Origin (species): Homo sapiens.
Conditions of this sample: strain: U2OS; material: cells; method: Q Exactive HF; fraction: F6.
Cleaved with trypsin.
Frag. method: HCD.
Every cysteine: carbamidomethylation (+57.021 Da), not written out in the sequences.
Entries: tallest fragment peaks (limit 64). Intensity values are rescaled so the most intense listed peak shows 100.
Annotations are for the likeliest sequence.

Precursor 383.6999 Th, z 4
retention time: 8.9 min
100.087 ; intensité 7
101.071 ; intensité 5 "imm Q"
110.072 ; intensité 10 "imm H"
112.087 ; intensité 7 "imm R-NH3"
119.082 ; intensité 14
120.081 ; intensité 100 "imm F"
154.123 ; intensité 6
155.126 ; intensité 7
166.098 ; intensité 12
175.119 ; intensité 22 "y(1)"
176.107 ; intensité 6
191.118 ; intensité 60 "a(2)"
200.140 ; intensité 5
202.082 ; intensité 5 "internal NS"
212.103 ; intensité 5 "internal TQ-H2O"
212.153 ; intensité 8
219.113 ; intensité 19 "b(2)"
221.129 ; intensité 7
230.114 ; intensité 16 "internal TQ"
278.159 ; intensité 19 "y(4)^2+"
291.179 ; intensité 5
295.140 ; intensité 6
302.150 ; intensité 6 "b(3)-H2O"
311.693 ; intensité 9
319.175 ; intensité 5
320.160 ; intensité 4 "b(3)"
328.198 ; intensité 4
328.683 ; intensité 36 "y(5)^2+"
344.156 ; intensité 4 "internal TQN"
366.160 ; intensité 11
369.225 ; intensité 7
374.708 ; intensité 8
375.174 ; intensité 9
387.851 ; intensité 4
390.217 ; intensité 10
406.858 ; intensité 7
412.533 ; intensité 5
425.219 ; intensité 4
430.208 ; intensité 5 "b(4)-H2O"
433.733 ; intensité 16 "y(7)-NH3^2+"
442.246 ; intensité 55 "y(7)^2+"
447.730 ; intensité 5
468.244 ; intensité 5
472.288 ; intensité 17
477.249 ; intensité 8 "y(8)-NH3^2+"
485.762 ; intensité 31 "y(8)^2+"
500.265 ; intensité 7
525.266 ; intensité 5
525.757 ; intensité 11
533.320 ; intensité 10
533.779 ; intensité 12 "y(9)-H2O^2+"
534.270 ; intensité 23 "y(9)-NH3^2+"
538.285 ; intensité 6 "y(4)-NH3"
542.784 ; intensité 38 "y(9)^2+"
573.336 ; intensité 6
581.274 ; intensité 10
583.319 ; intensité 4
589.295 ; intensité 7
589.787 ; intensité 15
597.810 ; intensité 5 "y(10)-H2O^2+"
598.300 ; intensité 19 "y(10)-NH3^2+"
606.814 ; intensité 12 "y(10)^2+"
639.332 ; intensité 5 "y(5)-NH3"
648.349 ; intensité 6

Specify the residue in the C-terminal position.
Arginine, symbol R.

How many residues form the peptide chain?
13 residues long.

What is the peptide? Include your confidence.
AFTQNSNLTSHRR
P(correct): 0.99
Other contenders: none

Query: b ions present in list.
b2 and b3.